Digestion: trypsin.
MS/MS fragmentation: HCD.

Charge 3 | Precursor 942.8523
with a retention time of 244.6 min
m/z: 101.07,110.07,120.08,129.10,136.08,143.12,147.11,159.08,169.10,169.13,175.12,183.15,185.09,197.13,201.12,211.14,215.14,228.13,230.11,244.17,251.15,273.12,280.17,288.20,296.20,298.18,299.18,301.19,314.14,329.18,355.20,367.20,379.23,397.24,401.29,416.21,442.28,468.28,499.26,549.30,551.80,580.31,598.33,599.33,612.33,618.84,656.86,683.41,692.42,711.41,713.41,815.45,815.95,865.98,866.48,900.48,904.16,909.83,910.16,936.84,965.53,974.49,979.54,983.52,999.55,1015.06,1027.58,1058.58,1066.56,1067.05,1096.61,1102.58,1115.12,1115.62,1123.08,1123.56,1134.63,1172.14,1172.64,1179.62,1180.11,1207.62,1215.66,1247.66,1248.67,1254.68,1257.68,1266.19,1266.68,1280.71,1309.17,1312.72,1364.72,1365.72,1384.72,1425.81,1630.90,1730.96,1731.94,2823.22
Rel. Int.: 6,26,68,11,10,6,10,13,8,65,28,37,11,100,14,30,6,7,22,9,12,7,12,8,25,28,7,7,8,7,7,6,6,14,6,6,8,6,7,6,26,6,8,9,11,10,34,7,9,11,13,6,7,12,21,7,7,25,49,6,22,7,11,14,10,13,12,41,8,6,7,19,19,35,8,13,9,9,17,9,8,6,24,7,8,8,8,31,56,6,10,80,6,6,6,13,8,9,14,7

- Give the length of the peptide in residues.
  Residues: 25.

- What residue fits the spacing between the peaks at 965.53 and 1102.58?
  For a gap of 137.05, the match is histidine (H), with residue mass 137.06.

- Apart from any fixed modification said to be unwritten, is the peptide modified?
  Reportable modification: yes; carbamidomethylation on C19.

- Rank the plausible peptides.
  - VPVTSNLSANITGFLPIHC[Carbamidomethyl]IYQLLR (prob. 99%)

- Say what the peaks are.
  175.12	y1
288.20	y2
401.29	y3
692.42	y5
965.53	y7
1102.58	y8
551.80	y8(2+)
1215.66	y9
1312.72	y10
656.86	y10(2+)
1425.81	y11
713.41	y11(2+)
815.45	y13(2+)
1730.96	y14
865.98	y14(2+)
979.54	y16(2+)
1015.06	y17(2+)
1058.58	y18(2+)
1115.12	y19(2+)
1172.14	y20(2+)
1266.19	y22(2+)
909.83	y24(3+)
197.13	b2
296.20	b3
397.24	b4
598.33	b6
711.41	b7
983.52	b10
1096.61	b11
1254.68	b13
1257.68	y22-NH3(2+)
379.23	b4-H2O
580.31	b6-H2O
1179.62	b12-H2O
1384.72	b14-NH3
169.13	a2
683.41	a7
936.84	prec-H2O(3+)
159.08	int SA
183.15	int LP-CO
201.12	int VT
211.14	int LP
215.14	int IT
228.13	int NL
251.15	int IH
273.12	int SAN
280.17	int PVT-H2O
298.18	int PVT
329.18	int NIT
416.21	int TSNL
499.26	int PVTSN
612.33	int PVTSNL
101.07	imm Q
110.07	imm H
120.08	imm F
136.08	imm Y
815.95	y13(2+) M+1
866.48	y14(2+) M+1
910.16	y24(3+) M+1
1115.62	y19(2+) M+1
1172.64	y20(2+) M+1
1266.68	y22(2+) M+1